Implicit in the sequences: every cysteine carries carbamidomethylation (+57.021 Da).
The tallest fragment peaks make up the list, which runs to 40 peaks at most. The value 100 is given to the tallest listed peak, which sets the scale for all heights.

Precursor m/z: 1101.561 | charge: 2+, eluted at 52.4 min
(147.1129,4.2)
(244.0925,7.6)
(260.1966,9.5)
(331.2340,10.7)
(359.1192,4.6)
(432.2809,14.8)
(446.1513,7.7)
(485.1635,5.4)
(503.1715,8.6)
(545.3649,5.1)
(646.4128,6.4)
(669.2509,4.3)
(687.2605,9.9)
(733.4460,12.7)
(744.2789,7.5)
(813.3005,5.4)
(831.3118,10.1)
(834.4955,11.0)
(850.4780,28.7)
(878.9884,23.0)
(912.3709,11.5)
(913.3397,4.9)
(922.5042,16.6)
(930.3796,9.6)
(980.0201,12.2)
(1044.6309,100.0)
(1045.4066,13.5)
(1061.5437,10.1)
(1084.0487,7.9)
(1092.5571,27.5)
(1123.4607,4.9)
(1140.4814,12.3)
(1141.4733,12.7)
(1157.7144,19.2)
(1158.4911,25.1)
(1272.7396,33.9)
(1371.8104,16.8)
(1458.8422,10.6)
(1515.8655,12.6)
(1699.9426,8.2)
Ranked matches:
1. NEDSGPSGSVDLPLTSTLTALK (0.99)
Modified residues: none
Calculated monoisotopic mass: 2201.1063 Da
Matched intensity: 95%
Stretches of unproven order: N1-E2, P6-S7, P13-L14
What each peak is:
1044.6309 → y10
1272.7396 → y12
850.4780 → y17^2
1092.5571 → precursor-H2O^2
1158.4911 → b12
878.9884 → y18^2
1157.7144 → y11
1371.8104 → y13
922.5042 → y19^2
432.2809 → y4
1045.4066 → b11
1141.4733 → b12-NH3
733.4460 → y7
1515.8655 → y15
1140.4814 → b12-H2O
980.0201 → y20^2
912.3709 → b10-H2O
834.4955 → y8
331.2340 → y3
1458.8422 → y14
831.3118 → b9
687.2605 → b7
930.3796 → b10
260.1966 → y2
503.1715 → b5
1699.9426 → y17
446.1513 → b4
244.0925 → b2
744.2789 → b8
646.4128 → y6
813.3005 → b9-H2O
485.1635 → b5-H2O
545.3649 → y5
359.1192 → b3
669.2509 → b7-H2O
147.1129 → y1

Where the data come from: Experimental condition: run type: standard. The method of fragmentation was HCD. The peptides are synthetic standards.